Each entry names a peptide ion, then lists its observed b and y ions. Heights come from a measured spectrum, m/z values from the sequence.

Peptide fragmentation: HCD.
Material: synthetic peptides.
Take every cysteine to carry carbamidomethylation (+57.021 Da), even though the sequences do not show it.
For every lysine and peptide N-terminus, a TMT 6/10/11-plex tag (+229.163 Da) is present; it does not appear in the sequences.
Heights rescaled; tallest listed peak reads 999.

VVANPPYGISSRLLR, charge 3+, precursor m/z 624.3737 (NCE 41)
175.119 = 959 <y1>
279.198 = 10 <y4^2>
288.203 = 50 <y2>
322.714 = 30 <y5^2>
329.239 = 589 <b1>
366.230 = 20 <y6^2>
401.287 = 60 <y3>
422.772 = 10 <y7^2>
428.307 = 519 <b2>
451.283 = 30 <y8^2>
499.344 = 639 <b3>
532.814 = 20 <y9^2>
581.341 = 160 <y10^2>
613.387 = 999 <b4>
629.867 = 340 <y11^2>
644.420 = 10 <y5>
686.888 = 50 <y12^2>
710.440 = 10 <b5>
722.407 = 50 <y13^2>
731.452 = 30 <y6>
735.917 = 40 <b12^2>
771.941 = 70 <y14^2>
792.459 = 20 <b13^2>
849.001 = 30 <b14^2>
901.558 = 30 <y8>
1064.621 = 20 <y9>
1161.674 = 40 <y10>
1258.727 = 20 <y11>

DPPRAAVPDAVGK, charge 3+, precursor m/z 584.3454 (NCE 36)
345.197 = 999 <b1>
348.206 = 60 <b4^2>
376.276 = 50 <y1>
383.724 = 20 <b5^2>
408.245 = 70 <y6^2>
419.243 = 60 <b6^2>
433.297 = 200 <y2>
442.250 = 20 <b2>
468.777 = 80 <b7^2>
493.298 = 10 <y8^2>
517.303 = 10 <b8^2>
532.366 = 50 <y3>
574.817 = 290 <b9^2>
603.403 = 200 <y4>
606.867 = 20 <y10^2>
610.335 = 30 <b10^2>
659.869 = 10 <b11^2>
695.404 = 20 <b4>
703.919 = 490 <y12^2>
718.430 = 20 <y5>
815.482 = 80 <y6>

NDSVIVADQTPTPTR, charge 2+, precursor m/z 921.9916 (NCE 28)
175.119 = 80 <y1>
344.213 = 180 <b1>
373.219 = 80 <y3>
459.240 = 829 <b2>
546.272 = 180 <b3>
571.320 = 150 <y5>
645.341 = 390 <b4>
672.367 = 60 <y6>
758.425 = 370 <b5>
800.426 = 999 <y7>
857.493 = 310 <b6>
915.453 = 110 <y8>
928.530 = 130 <b7>
986.490 = 230 <y9>
1043.557 = 629 <b8>
1085.559 = 220 <y10>
1171.616 = 50 <b9>
1198.643 = 180 <y11>
1272.663 = 100 <b10>
1297.711 = 60 <y12>
1384.743 = 260 <y13>
1470.764 = 50 <b12>
1499.770 = 70 <y14>

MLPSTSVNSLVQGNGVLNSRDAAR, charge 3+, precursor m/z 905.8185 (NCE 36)
175.119 = 250 <y1>
246.156 = 30 <y2>
294.664 = 10 <y5^2>
317.193 = 450 <y3>
338.180 = 20 <y6^2>
361.211 = 709 <b1>
395.202 = 20 <y7^2>
432.220 = 80 <y4>
451.744 = 20 <y8^2>
474.295 = 609 <b2>
501.278 = 10 <y9^2>
529.789 = 60 <y10^2>
586.810 = 10 <y11^2>
588.321 = 10 <y5>
615.321 = 50 <y12^2>
658.380 = 70 <b4>
675.353 = 20 <y6>
679.350 = 60 <y13^2>
728.884 = 60 <y14^2>
759.427 = 110 <b5>
785.426 = 40 <y15^2>
789.396 = 10 <y7>
828.942 = 60 <y16^2>
846.459 = 240 <b6>
885.964 = 70 <y17^2>
902.480 = 50 <y8>
935.498 = 40 <y18^2>
945.528 = 160 <b7>
979.014 = 80 <y19^2>
1029.538 = 50 <y20^2>
1058.570 = 30 <y10>
1059.571 = 100 <b8>
1073.054 = 80 <y21^2>
1121.580 = 999 <y22^2>
1142.618 = 20 <b20^2>
1146.603 = 140 <b9>
1172.613 = 20 <y11>
1178.122 = 230 <y23^2>
1200.131 = 160 <b21^2>
1229.635 = 60 <y12>
1235.650 = 40 <b22^2>
1259.687 = 90 <b10>
1271.168 = 140 <b23^2>
1357.693 = 50 <y13>
1358.755 = 70 <b11>
1456.761 = 20 <y14>
1486.814 = 10 <b12>

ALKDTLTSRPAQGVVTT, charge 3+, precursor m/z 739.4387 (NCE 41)
120.066 = 340 <y1>
221.113 = 400 <y2>
301.207 = 569 <b1>
414.291 = 250 <b2>
443.792 = 999 <b4^2>
494.316 = 260 <b5^2>
550.858 = 260 <b6^2>
601.381 = 190 <b7^2>
644.897 = 100 <b8^2>
722.948 = 60 <b9^2>
771.549 = 30 <b3>
772.420 = 20 <y8>
806.993 = 90 <b11^2>
871.022 = 130 <b12^2>
886.576 = 140 <b4>
899.533 = 240 <b13^2>
949.067 = 120 <b14^2>
958.554 = 30 <y16^2>
987.624 = 30 <b5>
1015.553 = 50 <y10>
1100.708 = 30 <b6>
1116.601 = 50 <y11>
1201.756 = 20 <b7>
1229.685 = 50 <y12>
1288.788 = 30 <b8>
1330.733 = 110 <y13>
1445.759 = 30 <y14>

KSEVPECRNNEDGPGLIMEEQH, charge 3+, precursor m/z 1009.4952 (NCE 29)
156.077 = 569 <y1>
284.135 = 90 <y2>
413.178 = 60 <y3>
542.221 = 70 <y4>
673.261 = 200 <y5>
786.345 = 40 <y6>
803.503 = 50 <b3>
836.946 = 60 <b10^2>
901.467 = 130 <b11^2>
902.571 = 40 <b4>
949.910 = 80 <y16^2>
956.451 = 40 <y8>
958.980 = 999 <b12^2>
987.491 = 130 <b13^2>
1062.957 = 70 <y18^2>
1110.525 = 260 <y10>
1121.070 = 190 <b16^2>
1128.667 = 90 <b6>
1177.612 = 240 <b17^2>
1225.552 = 50 <y11>
1243.133 = 110 <b18^2>
1307.654 = 120 <b19^2>
1372.175 = 190 <b20^2>
1436.204 = 380 <b21^2>

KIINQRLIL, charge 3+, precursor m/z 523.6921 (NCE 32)
132.102 = 210 <y1>
245.186 = 210 <y2>
294.218 = 736 <b1^2>
350.760 = 999 <b2^2>
407.302 = 999 <b3^2>
464.323 = 631 <b4^2>
528.352 = 368 <b5^2>
606.403 = 105 <b6^2>
642.430 = 158 <y5>
662.945 = 105 <b7^2>
719.487 = 105 <b8^2>
756.473 = 420 <y6>
869.557 = 263 <y7>
982.641 = 210 <y8>

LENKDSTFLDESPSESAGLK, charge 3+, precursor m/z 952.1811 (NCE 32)
343.254 = 80 <b1>
376.276 = 390 <y1>
472.297 = 130 <b2>
489.360 = 100 <y2>
509.293 = 290 <y8^2>
529.816 = 709 <b5^2>
546.381 = 430 <y3>
552.809 = 60 <y9^2>
573.332 = 80 <b6^2>
586.340 = 20 <b3>
617.418 = 230 <y4>
623.856 = 190 <b7^2>
697.390 = 370 <b8^2>
704.450 = 350 <y5>
753.932 = 320 <b9^2>
811.445 = 999 <b10^2>
833.493 = 100 <y6>
875.967 = 480 <b11^2>
919.483 = 589 <b12^2>
968.009 = 20 <b13^2>
1011.525 = 50 <b14^2>
1017.578 = 519 <y8>
1058.625 = 40 <b5>
1076.047 = 80 <b15^2>
1104.610 = 160 <y9>
1119.562 = 40 <b16^2>
1145.657 = 10 <b6>
1155.081 = 30 <b17^2>
1183.592 = 40 <b18^2>
1192.123 = 20 <y18^2>
1233.652 = 130 <y10>
1240.134 = 20 <b19^2>
1246.704 = 20 <b7>
1256.645 = 10 <y19^2>
1348.679 = 90 <y11>
1393.773 = 10 <b8>
1461.763 = 20 <y12>
1608.832 = 10 <y13>
1621.884 = 10 <b10>

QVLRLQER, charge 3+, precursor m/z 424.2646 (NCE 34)
175.119 = 999 <y1>
216.614 = 10 <y3^2>
273.156 = 70 <y4^2>
304.162 = 130 <y2>
351.206 = 50 <y5^2>
358.229 = 569 <b1>
363.745 = 480 <b4^2>
407.748 = 60 <y6^2>
420.287 = 80 <b5^2>
432.220 = 220 <y3>
457.297 = 569 <b2>
484.316 = 190 <b6^2>
545.304 = 240 <y4>
548.837 = 310 <b7^2>
570.381 = 70 <b3>

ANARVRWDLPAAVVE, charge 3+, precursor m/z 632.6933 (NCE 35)
148.060 = 376 <y1>
247.129 = 301 <y2>
301.207 = 54 <b1>
449.283 = 43 <b6^2>
542.322 = 32 <b7^2>
599.836 = 687 <b8^2>
656.378 = 107 <b9^2>
740.423 = 269 <b11^2>
741.415 = 64 <y13^2>
775.941 = 999 <b12^2>
825.476 = 398 <b13^2>
875.010 = 21 <b14^2>